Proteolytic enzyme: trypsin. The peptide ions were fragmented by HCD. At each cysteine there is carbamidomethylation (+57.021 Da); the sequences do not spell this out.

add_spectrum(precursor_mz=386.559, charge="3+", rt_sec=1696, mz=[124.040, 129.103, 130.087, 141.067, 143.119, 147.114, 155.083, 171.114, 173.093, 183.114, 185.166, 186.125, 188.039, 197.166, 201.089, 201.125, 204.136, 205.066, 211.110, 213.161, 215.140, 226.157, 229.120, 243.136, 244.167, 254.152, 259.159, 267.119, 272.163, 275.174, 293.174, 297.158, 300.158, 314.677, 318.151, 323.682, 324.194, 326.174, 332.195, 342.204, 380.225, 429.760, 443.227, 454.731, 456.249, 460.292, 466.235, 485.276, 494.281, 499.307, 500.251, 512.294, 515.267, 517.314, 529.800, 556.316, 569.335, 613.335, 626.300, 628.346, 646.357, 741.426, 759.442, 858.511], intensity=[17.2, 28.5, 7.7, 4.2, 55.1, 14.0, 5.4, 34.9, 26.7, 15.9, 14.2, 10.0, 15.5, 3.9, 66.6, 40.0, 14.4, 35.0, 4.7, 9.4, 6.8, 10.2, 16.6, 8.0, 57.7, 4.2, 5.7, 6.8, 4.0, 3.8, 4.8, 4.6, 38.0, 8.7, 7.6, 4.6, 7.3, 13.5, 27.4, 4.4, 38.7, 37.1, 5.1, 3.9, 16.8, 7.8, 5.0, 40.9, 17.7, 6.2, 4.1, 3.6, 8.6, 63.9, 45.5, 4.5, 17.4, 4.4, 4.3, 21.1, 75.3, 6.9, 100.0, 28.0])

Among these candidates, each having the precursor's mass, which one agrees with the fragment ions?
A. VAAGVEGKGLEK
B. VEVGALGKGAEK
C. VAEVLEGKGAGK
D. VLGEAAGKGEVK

Answer: C
The matched b and y ions number 4 for A, 5 for B, 17 for C and 5 for D.

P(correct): 99%
Peak identities:
y1	147.114
y2	204.136
y3	275.174
y4	332.195
y5	460.292
y6	517.314
y6(2+)	259.159
y7	646.357
y7(2+)	323.682
y8	759.442
y8(2+)	380.225
y9	858.511
y9(2+)	429.760
y10(2+)	494.281
y11(2+)	529.800
b2	171.114
b3	300.158
y1-H2O	129.103
y1-NH3	130.087
y2-H2O	186.125
y7-H2O	628.346
y7-H2O(2+)	314.677
y8-H2O	741.426
y10-H2O(2+)	485.276
a2	143.119
a3	272.163
internal AE-CO	173.093
internal VL-CO	185.166
internal AE	201.089
internal EV-CO	201.125
internal EV-H2O	211.110
internal VL	213.161
internal LE-CO	215.140
internal EV	229.120
internal LE	243.136
internal EVL-H2O	324.194
internal EVL	342.204